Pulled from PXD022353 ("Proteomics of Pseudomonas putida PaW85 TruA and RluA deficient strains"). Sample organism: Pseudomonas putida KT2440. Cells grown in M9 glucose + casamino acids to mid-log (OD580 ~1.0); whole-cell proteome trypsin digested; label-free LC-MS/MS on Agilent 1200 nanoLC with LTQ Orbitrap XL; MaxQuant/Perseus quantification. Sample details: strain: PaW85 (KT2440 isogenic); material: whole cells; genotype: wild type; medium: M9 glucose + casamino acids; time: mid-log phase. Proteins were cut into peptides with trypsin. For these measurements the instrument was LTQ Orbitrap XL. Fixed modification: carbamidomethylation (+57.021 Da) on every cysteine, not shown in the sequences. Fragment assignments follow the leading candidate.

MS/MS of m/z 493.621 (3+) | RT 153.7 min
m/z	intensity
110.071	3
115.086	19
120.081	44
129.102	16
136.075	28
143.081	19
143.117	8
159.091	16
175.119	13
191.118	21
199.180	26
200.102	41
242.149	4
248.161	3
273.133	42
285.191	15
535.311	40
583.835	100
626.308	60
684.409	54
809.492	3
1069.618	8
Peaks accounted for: 583.84 (y10++), 200.10 (b3), 535.31 (y9++), 136.08 (imm. Y), 143.08 (b2), 115.09 (a2), 175.12 (y1), 1069.62 (y9), 242.15 (internal-AGL), 809.49 (y7), 110.07 (imm. H)
Interpretation: AAGLPPYSHLALLR
ID confidence: probable, 90%
Other possibilities: none found
Mods: none; Formula: C69H111N19O17; Share of listed intensity explained: 48%; Backbone bonds with an ion: 6 of 13; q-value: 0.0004; Source protein: Replication restart protein PriA (priA, Q88CU2); Residues: 631-644; Taxon: Pseudomonas putida; Precursor neutral mass: 1477.841 Da